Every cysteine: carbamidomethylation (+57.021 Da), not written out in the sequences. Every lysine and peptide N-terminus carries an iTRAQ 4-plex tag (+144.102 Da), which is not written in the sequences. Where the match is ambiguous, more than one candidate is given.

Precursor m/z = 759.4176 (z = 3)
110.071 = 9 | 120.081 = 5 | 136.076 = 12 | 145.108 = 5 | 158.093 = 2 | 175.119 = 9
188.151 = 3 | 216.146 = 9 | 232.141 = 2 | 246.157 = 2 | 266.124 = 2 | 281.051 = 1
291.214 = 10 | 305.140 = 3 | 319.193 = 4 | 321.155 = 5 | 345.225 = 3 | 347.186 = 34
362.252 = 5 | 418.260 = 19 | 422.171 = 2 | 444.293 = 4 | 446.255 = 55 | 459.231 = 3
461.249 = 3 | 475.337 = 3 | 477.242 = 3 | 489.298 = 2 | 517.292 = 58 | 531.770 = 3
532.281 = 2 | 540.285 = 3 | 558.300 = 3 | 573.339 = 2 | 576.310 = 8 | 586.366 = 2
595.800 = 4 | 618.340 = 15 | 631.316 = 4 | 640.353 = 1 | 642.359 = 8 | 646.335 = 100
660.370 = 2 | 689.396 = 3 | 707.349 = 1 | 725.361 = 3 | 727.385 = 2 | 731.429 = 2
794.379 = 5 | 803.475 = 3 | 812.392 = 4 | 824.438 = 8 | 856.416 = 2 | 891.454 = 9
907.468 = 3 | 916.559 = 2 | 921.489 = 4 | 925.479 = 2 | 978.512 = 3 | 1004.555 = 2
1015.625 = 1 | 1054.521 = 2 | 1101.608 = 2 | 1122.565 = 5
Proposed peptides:
#1 TYTSQSIHQAVIAEQLAK | secure, 99%
Formula: C95[13C]6H166N26[15N]2O31; Calculated monoisotopic mass: 2275.2416 Da; Precursor mass error: -4.7 ppm; Share of listed intensity explained: 17%; Bond coverage: 12 of 17; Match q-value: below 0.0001; Protein match: Conserved oligomeric Golgi complex subunit 5 (Cog5, Q8C0L8); Taxon: Mus musculus; Order not fixed by the main ion series: Y2-Q5, A13-Q15
What each peak is: 110.07: imm H; 136.08: imm Y; 145.11: whole tag; 246.16: b1; 291.21: y1; 345.23: y2-NH3; 362.25: y2; 475.34: y3; 531.77: b8(2+); 586.37: y4-NH3; 595.80: b9(2+); 631.32: b10(2+); 707.35: b5-H2O; 725.36: b5; 794.38: b6-H2O; 803.48: y6; 812.39: b6; 907.47: b7-H2O; 916.56: y7; 925.48: b7; 1015.63: y8

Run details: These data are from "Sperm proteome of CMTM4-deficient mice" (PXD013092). The sample is from Mus musculus. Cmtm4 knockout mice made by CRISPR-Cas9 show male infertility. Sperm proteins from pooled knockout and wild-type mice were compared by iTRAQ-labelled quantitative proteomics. Experimental condition: material: sperm; itraq mix: Cmtm4 knockout and wild type. The protein sample was treated with trypsin for digestion. Tandem mass spectra were obtained on Q Exactive.